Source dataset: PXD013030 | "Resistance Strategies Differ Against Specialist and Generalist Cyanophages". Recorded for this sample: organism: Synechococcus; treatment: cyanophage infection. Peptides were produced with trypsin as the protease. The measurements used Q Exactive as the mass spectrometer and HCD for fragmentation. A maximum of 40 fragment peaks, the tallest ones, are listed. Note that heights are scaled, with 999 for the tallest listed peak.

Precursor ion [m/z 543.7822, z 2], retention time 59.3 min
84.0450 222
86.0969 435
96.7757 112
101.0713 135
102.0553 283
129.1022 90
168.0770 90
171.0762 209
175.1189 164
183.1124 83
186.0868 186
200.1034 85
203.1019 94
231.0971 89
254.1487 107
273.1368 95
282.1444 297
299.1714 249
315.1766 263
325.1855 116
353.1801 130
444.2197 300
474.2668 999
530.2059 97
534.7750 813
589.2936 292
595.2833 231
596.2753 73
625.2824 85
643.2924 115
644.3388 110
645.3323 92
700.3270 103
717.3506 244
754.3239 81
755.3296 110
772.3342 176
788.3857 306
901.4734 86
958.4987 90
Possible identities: {"QGLAQDPTTR": 0.99}
Calculated mass: 1085.5465 Da; Precursor mass error: +3.0 ppm; Measured neutral mass: 1085.550 Da; Residues the ladder does not order: P7-T9
Interpreted peaks:
ion	m/z
y1	175.12
y4	474.27
y5	589.29
y6	717.35
y7	788.39
y8	901.47
y9	958.50
b2	186.09
b3	299.17
y6-NH3	700.33
b2-H2O	168.08
b3-NH3	282.14
b4-NH3	353.18
b6-H2O	595.28
a1	101.07
precursor-H2O^2	534.78
internal AQ	200.10
internal TT	203.10
Q-NH3 immonium	84.05
L/I immonium	86.10